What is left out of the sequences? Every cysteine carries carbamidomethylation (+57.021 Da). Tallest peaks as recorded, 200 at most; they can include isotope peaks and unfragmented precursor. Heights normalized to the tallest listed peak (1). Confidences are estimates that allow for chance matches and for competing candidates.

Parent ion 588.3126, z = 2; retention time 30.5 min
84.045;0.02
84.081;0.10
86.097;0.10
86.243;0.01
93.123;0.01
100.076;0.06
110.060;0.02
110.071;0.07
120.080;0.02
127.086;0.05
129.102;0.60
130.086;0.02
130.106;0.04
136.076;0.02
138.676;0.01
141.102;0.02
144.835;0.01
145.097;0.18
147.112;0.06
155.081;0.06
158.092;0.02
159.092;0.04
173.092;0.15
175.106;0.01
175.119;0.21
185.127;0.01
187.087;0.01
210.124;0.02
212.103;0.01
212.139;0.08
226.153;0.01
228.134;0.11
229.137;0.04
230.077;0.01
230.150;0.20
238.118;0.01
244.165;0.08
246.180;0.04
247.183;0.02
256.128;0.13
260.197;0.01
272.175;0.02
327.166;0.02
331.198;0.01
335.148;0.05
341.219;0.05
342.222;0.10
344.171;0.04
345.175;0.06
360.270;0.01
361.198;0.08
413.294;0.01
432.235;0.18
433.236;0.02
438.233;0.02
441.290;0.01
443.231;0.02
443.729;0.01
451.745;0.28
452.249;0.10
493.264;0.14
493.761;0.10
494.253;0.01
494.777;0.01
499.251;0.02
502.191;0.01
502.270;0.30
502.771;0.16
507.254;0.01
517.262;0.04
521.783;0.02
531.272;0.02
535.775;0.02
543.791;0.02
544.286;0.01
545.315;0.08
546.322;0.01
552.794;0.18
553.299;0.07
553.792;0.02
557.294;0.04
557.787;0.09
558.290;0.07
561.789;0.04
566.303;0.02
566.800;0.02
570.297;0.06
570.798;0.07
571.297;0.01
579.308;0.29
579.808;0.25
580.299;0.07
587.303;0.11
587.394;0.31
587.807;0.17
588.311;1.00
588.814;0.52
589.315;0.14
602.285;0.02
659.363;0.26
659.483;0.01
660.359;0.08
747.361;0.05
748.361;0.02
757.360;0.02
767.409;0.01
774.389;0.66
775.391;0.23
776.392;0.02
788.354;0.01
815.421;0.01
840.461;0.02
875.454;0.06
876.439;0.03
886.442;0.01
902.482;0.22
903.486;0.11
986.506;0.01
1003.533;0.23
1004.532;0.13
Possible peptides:
- ATTKDNLAWR - 0.99
Monoisotopic mass: 1174.6095 Da
Error: +1.0 ppm
Bond coverage: 9 of 9
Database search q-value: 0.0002
Neutral mass: 1174.611 Da
Order taken from the database: none
Peak identities:
- K-NH3 immonium, 84.081
- L/I immonium, 86.097
- a2, 145.097
- b2-H2O, 155.081
- y1-NH3, 158.092
- W immonium, 159.092
- b2, 173.092
- y1, 175.119
- int(LA), 185.127
- int(TK-H2O), 212.139
- int(NL), 228.134
- int(NL)+i, 229.137
- int(DN), 230.077
- int(TK), 230.150
- b3-H2O, 256.128
- int(TKD-H2O), 327.166
- int(TTK), 331.198
- y2-NH3, 344.171
- int(TKD), 345.175
- y2, 361.198
- y3, 432.235
- y3+i, 433.236
- y7-NH3²⁺, 443.231
- y7-NH3²⁺+i, 443.729
- y7²⁺, 451.745
- y7²⁺+i, 452.249
- y8-H2O²⁺, 493.264
- y8-H2O²⁺+i, 493.761
- b5-H2O, 499.251
- y8²⁺, 502.270
- y8²⁺+i, 502.771
- b5, 517.262
- y9-H2O²⁺, 543.791
- y4, 545.315
- y4+i, 546.322
- y9²⁺, 552.794
- y9²⁺+i, 553.299
- parent-H2O²⁺, 579.308
- parent-H2O²⁺+i, 579.808
- parent²⁺, 588.311
- parent²⁺+i, 588.814
- parent²⁺+2i, 589.315
- y5, 659.363
- y6-NH3, 757.360
- y6, 774.389
- y6+i, 775.391
- y6+2i, 776.392
- b8, 815.421
- y7, 902.482
- y7+i, 903.486
- y8-NH3, 986.506
- y8, 1003.533
- y8+i, 1004.532

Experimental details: Digest: trypsin.